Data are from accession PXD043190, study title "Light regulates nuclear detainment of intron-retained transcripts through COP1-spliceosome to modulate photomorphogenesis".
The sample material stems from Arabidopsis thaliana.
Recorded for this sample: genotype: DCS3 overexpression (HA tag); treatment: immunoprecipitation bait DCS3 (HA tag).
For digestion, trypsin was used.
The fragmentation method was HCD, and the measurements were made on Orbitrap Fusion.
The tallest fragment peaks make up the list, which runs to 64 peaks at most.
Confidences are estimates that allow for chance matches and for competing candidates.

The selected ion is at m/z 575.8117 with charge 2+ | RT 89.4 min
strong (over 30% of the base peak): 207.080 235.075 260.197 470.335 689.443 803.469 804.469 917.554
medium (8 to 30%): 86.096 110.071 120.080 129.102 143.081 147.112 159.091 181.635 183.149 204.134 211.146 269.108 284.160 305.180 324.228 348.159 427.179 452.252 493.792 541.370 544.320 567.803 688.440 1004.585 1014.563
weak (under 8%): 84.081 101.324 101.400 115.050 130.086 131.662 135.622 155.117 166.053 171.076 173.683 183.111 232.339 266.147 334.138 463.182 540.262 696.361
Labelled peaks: 470.335: y4; 235.075: b2; 207.080: a2; 260.197: y2; 803.469: y7; 147.112: y1; 120.080: imm. F; 541.370: y5; 348.159: b3; 688.440: y6; 86.096: imm. L/I; 183.149: internal PI-28; 129.102: y1-18; 211.146: internal PI; 324.228: internal PIL; 284.160: b3-64; 334.138: internal DFA; 84.081: imm. K-17; 463.182: b4; 130.086: y1-17; 171.076: b2-64
Best hit: M[Oxidation]SLDFAPILK
Posterior probability: 0.99
Elemental formula: C53H87N11O15S; Monoisotopic mass: 1149.6104 Da; Cleavages seen: 7 of 9